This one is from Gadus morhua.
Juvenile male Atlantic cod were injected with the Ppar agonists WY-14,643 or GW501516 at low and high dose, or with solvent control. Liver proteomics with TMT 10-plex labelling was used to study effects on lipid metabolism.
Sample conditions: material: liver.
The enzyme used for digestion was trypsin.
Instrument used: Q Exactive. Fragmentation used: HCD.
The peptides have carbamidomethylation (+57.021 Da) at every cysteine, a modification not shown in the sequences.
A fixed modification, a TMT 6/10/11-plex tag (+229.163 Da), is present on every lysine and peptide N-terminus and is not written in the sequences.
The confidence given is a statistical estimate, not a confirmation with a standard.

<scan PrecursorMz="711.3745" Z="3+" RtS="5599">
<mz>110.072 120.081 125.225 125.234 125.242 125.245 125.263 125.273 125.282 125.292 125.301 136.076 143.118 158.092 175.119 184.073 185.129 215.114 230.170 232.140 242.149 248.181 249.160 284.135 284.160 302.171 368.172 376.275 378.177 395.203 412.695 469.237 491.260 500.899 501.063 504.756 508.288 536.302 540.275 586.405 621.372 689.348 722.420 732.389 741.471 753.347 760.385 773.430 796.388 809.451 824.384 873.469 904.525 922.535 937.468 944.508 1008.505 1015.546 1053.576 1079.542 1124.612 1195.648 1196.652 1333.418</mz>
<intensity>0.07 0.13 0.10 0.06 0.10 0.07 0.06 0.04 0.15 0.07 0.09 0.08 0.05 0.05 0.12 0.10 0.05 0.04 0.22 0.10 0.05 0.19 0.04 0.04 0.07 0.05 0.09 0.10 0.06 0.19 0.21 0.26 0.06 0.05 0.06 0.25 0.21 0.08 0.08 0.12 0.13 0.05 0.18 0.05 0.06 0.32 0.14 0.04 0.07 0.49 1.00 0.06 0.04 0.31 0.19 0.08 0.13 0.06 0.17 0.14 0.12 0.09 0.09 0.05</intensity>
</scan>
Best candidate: M(ox)MTSGAIAAMLSTILYGR (about even, 55%); MM(ox)TSGAIAAMLSTILYGR (about even, 40%)
Localization is not certain.
Source protein: Proteasome subunit beta (psmb1, A0ABA3I1L8); Protein's organism: Gadus morhua; Neutral mass: 2131.102 Da
Ion assignments under the best match: 136.076 is Y immonium; 158.092 is y1-NH3; 175.119 is y1; 185.129 is internal AI; 215.114 is y2-NH3; 230.170 is whole tag; 232.140 is y2; 242.149 is internal GAI; 284.160 is internal LST-H2O; 302.171 is internal LST; 378.177 is y3-NH3; 395.203 is y3; 491.260 is y4-NH3; 508.288 is y4; 621.372 is y5; 689.348 is b5-CH4SO; 722.420 is y6; 753.347 is b5; 760.385 is b6-CH4SO; 796.388 is a6; 809.451 is y7; 824.384 is b6; 873.469 is b7-CH4SO; 904.525 is y8-H2O; 922.535 is y8; 937.468 is b7; 944.508 is b8-CH4SO; 1008.505 is b8; 1015.546 is b9-CH4SO; 1053.576 is y9; 1079.542 is b9; 1124.612 is y10; 1195.648 is y11; 1196.652 is y11+i